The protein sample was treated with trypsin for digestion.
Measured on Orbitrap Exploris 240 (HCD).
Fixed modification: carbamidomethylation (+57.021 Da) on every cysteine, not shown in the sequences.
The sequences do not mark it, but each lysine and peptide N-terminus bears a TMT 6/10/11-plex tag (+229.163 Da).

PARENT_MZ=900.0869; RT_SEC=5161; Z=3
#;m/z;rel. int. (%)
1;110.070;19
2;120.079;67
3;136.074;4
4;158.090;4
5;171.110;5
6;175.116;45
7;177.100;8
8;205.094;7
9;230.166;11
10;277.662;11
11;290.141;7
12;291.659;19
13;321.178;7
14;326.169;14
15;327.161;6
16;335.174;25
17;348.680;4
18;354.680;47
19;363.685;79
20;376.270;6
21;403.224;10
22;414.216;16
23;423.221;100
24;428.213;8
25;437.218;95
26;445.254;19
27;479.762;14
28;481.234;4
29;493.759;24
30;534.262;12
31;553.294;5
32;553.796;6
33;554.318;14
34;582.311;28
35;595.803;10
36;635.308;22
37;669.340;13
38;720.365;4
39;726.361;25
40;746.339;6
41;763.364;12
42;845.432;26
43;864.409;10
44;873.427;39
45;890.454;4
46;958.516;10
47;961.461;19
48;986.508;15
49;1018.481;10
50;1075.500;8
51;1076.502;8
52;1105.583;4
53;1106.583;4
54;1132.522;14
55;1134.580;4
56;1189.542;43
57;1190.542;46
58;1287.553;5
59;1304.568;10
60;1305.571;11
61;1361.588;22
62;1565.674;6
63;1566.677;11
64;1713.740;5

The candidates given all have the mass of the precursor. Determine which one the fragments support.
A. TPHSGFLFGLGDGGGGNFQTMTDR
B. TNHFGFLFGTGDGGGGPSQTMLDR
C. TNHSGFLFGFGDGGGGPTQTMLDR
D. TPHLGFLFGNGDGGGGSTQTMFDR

Best fit: C
The b and y ions that match come to 2 for A, 9 for B, 28 for C and 3 for D.

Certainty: near certain, 99%
Fragment matches: y1 175.116, y2 290.141, y3 403.224, y4 534.262, y5 635.308, y6 763.364, y7 864.409, y8 961.461, y8^2 481.234, y9 1018.481, y10 1075.500, y11 1132.522, y12 1189.542, y13 1304.568, y14 1361.588, y16 1565.674, b2 445.254, b3 582.311, b3^2 291.659, b4 669.340, b4^2 335.174, b5 726.361, b5^2 363.685, b6 873.427, b6^2 437.218, b7 986.508, b7^2 493.759, b9^2 595.803, y1-NH3 158.090, y6-NH3 746.339, y13-NH3 1287.553, b4-H2O^2 326.169, b5-H2O^2 354.680, b6-H2O^2 428.213, a3 554.318, a6 845.432, a7 958.516, GF-CO internal 177.100, GF internal 205.094, PTQ internal 327.161, Imm-H 110.070, Imm-F 120.079, cleaved tag 230.166, y10 M+1 1076.502, y12 M+1 1190.542, y13 M+1 1305.571, y16 M+1 1566.677